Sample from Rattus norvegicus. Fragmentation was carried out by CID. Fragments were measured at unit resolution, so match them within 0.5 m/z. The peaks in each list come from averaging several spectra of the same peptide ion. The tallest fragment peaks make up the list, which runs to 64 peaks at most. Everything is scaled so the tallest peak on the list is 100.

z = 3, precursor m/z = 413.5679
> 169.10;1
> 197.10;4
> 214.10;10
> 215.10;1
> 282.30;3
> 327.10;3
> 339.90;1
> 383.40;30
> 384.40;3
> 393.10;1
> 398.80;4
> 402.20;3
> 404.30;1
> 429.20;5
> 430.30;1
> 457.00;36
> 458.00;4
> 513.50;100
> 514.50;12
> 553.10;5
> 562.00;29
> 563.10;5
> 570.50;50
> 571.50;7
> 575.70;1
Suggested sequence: VNLFSDRFIK
Confidence in the match: confident
Other candidates: none
Mods: none; Bonds covered: 5 of 9
Fragment matches:
ion	m/z
y(4)++	282.30
y(6)++	383.40
y(7)++	457.00
y(8)++	513.50
y(9)++	570.50
b(2)	214.10
b(3)	327.10
b(2)-NH3	197.10